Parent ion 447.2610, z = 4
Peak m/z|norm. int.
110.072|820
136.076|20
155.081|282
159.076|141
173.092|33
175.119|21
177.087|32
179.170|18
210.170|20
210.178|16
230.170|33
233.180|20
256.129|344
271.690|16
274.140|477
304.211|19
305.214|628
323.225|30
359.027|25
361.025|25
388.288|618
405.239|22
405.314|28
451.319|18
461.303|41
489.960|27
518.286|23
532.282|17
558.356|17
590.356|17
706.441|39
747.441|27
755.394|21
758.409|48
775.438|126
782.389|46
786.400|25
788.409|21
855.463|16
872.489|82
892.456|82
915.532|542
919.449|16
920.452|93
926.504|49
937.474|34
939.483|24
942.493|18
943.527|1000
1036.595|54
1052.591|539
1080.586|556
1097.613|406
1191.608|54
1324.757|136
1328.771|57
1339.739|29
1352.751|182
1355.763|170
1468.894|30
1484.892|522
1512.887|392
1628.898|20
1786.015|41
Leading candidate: (tmtpro)-REQGPAHK(tmtpro)PGT (prob. 99%)
Error: +0.4 ppm
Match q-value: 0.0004
Organism: Python bivittatus
Neutral mass: 1785.015 Da
Stretches of unproven order: R1-E2, Q3-G4, G10-T11
Annotated peaks:
177.087,y(2)
274.140,y(3)
706.441,y(4)
590.356,b(2)
775.438,b(4)
872.489,b(5)
943.527,b(6)
1080.586,b(7)
1512.887,b(8)
159.076,y(2)-H2O
256.129,y(3)-H2O
758.409,b(4)-NH3
855.463,b(5)-NH3
926.504,b(6)-NH3
532.282,b(7)-NH3++
747.441,a(4)
915.532,a(6)
1052.591,a(7)
1484.892,a(8)
1786.015,precursor
155.081,int GP
110.072,imm H
305.214,intact tag

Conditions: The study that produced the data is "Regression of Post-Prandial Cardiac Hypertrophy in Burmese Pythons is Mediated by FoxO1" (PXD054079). The sample comes from Python bivittatus. Ventricle lysed in SDS buffer, reduced/alkylated, SP3 digestion with Lys-C/trypsin, TMTpro 16-plex labelling, high-pH reversed-phase fractionation into 12 fractions, nano C18 LC on Q Exactive HF-X, HCD MS2 data-dependent top-15. Conditions of this sample: material: heart ventricle tissue; mixed: pooled feeding timepoints (TMT multiplex). Proteins were digested with trypsin. Acquisition instrument: Q Exactive HF-X. Charge deconvolution was applied to those fragments whose charge was readable.